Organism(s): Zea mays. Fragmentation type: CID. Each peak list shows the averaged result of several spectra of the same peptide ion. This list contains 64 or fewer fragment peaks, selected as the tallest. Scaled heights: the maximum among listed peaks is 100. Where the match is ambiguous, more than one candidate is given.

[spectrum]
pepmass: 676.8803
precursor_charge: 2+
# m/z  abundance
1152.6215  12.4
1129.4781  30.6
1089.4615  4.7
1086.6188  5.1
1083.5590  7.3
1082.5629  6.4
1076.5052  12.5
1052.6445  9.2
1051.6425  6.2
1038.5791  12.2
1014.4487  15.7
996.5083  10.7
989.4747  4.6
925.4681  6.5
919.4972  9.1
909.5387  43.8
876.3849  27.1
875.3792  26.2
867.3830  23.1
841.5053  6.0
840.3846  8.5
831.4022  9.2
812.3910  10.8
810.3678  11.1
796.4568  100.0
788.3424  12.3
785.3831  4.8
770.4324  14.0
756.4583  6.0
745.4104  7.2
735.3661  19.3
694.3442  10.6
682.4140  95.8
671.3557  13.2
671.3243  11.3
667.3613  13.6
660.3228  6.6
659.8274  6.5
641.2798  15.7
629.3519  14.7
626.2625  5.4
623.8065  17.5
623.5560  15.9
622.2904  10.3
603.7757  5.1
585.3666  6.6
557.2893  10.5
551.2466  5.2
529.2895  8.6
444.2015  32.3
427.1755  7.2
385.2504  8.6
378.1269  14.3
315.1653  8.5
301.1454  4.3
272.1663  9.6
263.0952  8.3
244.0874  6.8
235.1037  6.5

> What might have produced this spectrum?
1) SLNEINPSLLPR (confidence 99%)

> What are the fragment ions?
- internal NE, 244.0874
- y2, 272.1663
- b3, 315.1653
- y3, 385.2504
- b4-NH3, 427.1755
- b4, 444.2015
- a5, 529.2895
- b5, 557.2893
- y5, 585.3666
- b6, 671.3243
- y6, 682.4140
- y7, 796.4568
- y8, 909.5387
- y9, 1038.5791
- y10, 1152.6215

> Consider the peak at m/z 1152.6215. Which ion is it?
m/z 1152.6215: y10, the last 10 residues (NEINPSLLPR), charge 1+.

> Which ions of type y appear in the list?
y2, y3, y5, y6, y7, y8, y9 and y10.

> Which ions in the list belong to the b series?
b3, b4, b5 and b6.